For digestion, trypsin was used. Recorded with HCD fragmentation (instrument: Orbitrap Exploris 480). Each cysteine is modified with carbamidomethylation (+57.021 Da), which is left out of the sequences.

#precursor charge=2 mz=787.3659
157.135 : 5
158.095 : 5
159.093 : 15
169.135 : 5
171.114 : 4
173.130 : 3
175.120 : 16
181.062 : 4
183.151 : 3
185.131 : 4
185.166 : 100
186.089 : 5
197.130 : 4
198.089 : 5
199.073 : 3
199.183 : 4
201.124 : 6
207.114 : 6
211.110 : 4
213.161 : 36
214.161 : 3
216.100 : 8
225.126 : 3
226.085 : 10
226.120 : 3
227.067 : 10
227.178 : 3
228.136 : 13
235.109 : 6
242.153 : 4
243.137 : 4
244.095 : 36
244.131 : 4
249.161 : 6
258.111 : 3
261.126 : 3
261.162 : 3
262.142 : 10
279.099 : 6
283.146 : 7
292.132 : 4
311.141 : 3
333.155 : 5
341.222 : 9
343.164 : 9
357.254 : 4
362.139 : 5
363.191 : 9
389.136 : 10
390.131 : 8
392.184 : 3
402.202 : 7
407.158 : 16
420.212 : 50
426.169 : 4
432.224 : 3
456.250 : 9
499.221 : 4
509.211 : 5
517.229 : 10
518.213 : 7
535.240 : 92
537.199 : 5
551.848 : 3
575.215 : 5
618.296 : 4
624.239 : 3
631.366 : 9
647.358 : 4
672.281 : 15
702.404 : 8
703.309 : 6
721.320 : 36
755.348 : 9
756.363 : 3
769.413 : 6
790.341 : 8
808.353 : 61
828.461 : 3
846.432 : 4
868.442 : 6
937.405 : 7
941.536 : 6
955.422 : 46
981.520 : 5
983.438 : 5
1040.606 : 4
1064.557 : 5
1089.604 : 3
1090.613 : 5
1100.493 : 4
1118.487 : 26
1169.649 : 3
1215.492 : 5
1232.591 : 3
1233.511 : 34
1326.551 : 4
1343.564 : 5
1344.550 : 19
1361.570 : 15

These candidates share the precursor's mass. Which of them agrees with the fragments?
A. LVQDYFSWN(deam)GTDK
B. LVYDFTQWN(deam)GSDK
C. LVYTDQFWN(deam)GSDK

A.

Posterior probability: 99%
Peak assignments: 262.142 (y2), 363.191 (y3), 420.212 (y4), 535.240 (y5), 721.320 (y6), 808.353 (y7), 955.422 (y8), 1118.487 (y9), 1233.511 (y10), 1361.570 (y11), 213.161 (b2), 341.222 (b3), 456.250 (b4), 244.131 (y2-H2O), 402.202 (y4-H2O), 517.229 (y5-H2O), 518.213 (y5-NH3), 703.309 (y6-H2O), 790.341 (y7-H2O), 937.405 (y8-H2O), 1343.564 (y11-H2O), 1344.550 (y11-NH3), 672.281 (y11-H2O++), 185.166 (a2), 207.114 (FS-CO internal), 216.100 (QD-CO internal), 228.136 (VQ internal), 235.109 (FS internal), 244.095 (QD internal), 279.099 (DY internal), 283.146 (YF-CO internal), 311.141 (YF internal), 343.164 (VQD internal), 389.136 (N(deam)GTD internal), 407.158 (QDY internal), 426.169 (DYF internal), 159.093 (immonium W)